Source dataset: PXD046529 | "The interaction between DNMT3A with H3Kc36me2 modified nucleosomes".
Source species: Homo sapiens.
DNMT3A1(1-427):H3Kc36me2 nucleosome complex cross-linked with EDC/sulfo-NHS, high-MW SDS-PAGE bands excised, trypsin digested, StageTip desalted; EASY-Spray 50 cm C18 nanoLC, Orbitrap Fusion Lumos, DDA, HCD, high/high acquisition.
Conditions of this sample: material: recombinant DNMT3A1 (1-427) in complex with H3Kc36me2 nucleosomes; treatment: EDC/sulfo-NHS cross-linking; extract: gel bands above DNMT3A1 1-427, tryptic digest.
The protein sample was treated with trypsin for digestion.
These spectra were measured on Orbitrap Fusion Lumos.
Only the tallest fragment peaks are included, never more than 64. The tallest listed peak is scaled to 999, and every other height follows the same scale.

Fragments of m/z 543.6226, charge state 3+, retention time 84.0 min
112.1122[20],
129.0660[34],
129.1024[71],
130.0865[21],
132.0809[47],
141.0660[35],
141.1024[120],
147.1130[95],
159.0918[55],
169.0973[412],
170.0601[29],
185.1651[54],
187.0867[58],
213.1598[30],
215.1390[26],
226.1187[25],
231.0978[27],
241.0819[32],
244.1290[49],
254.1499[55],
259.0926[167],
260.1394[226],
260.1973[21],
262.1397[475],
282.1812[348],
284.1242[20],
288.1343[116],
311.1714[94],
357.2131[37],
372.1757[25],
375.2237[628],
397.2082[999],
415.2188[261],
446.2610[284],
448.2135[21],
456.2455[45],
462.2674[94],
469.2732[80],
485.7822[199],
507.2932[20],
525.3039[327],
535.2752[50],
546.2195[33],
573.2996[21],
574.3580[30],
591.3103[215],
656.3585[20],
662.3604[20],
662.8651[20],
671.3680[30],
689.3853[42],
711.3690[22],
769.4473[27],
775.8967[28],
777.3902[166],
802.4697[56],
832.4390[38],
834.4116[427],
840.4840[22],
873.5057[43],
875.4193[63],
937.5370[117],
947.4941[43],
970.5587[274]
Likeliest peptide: TWEEIPALDKE(cam)LK
How sure: 0.80
Could also be: TWEEIPALDK(cam)ELK, 0.10
Positional isomers that this scan does not fully resolve.
Species: Escherichia coli
Labelled peaks for the leading candidate: 147.1130 -> y1 | 260.1973 -> y2 | 446.2610 -> y3 | 574.3580 -> y4 | 689.3853 -> y5 | 802.4697 -> y6 | 873.5057 -> y7 | 970.5587 -> y8 | 485.7822 -> y8(2+) | 671.3680 -> y11(2+) | 288.1343 -> b2 | 546.2195 -> b4 | 129.1024 -> y1-H2O | 130.0865 -> y1-NH3 | 662.3604 -> y11-H2O(2+) | 260.1394 -> a2 | 282.1812 -> int. IPA | 357.2131 -> int. LDK | 372.1757 -> int. EEI | 397.2082 -> int. PALD | 525.3039 -> int. PALDK | 711.3690 -> int. PALDKE(cam) | 159.0918 -> immonium W | 662.8651 -> y11-H2O(2+)+i